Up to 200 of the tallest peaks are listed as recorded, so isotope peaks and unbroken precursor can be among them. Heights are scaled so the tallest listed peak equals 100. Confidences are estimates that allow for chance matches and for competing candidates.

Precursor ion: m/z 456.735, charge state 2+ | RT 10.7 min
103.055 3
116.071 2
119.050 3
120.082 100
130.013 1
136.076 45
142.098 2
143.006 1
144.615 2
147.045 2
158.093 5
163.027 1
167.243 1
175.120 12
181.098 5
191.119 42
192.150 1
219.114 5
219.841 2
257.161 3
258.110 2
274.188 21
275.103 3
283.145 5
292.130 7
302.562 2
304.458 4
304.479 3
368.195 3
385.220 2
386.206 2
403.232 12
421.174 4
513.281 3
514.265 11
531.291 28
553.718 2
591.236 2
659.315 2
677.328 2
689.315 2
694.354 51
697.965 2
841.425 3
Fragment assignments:
Imm-F 120.082
Imm-Y 136.076
y1-NH3 158.093
y1 175.120
a2 191.119
b2 219.114
y2-NH3 257.161
int. QE 258.110
y2 274.188
int. YQ 292.130
y3-H2O 385.220
y3-NH3 386.206
y3 403.232
int. YQE 421.174
y4-H2O 513.281
y4-NH3 514.265
y4 531.291
y5-NH3 677.328
y5 694.354
y6 841.425
Peptide candidates:
1) AFYQEVR 99%
Mods: none | Monoisotopic mass: 911.4501 Da | Backbone bonds with an ion: 6 of 6 | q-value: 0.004 | Protein: Gas vesicle protein GvpC (gvpC, A0ACC7S114) | Position in protein: 116-122 | Neutral mass: 911.455 Da | Residues whose order the peaks leave open: none

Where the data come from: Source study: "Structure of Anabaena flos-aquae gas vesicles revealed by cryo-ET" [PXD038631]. Material from Dolichospermum flos-aquae 04-10 was analysed. Proteolytic enzyme: trypsin. Instrument: Q Exactive HF; fragmentation: HCD.